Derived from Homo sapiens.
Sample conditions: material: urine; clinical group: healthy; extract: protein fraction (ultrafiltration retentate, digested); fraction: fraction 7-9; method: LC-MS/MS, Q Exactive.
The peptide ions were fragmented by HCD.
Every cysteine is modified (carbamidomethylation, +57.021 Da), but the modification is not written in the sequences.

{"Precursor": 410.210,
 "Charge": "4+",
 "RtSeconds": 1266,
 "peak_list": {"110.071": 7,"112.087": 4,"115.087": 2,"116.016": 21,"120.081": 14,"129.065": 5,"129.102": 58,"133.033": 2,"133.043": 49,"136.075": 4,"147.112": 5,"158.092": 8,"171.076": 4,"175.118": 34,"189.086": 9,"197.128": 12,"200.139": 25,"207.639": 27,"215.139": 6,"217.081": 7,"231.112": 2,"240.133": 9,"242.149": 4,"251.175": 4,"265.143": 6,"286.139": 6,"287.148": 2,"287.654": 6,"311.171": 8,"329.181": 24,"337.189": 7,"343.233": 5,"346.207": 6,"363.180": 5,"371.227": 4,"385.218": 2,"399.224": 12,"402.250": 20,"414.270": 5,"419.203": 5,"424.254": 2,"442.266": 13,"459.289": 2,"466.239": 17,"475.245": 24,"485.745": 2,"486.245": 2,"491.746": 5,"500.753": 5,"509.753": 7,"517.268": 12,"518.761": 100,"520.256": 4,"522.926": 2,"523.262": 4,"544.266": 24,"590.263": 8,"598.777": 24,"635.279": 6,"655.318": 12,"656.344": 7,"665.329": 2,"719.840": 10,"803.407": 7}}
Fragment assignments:
| m/z | ion |
|---|---|
| 175.118 | y1 +R |
| 517.268 | y4 +DQV |
| 337.189 | y5²⁺ +R |
| 475.245 | y7²⁺ +EF |
| 518.761 | y8²⁺ +S |
| 598.777 | y9²⁺ +C |
| 655.318 | y10²⁺ +I |
| 719.840 | y11²⁺ +E |
| 522.926 | y12³⁺ +K |
| 200.139 | b2 +AK |
| 329.181 | b3 +E |
| 442.266 | b4 +I |
| 158.092 | y1-NH3 |
| 385.218 | y3-NH3 |
| 656.344 | y5-NH3 |
| 803.407 | y6-NH3 |
| 466.239 | y7-H2O²⁺ |
| 509.753 | y8-H2O²⁺ |
| 590.263 | y9-NH3²⁺ |
| 311.171 | b3-H2O |
| 424.254 | b4-H2O |
| 414.270 | a4 |
| 189.086 | internal-SE-CO |
| 217.081 | internal-SE |
| 371.227 | internal-KEI |
| 419.203 | internal-FRD |
| 112.087 | R-NH3 immonium |
| 120.081 | F immonium |
| 133.043 | C(cam) immonium |
| 523.262 | y12³⁺ M+1 |
Likeliest peptide: AKEICSEFRDQVR 90%
Calculated monoisotopic mass: 1636.7991 Da | Explained intensity: 61% | Species: Homo sapiens | Precursor neutral mass: 1636.811 Da | Order not shown by the fragments: E7-F8, D10-V12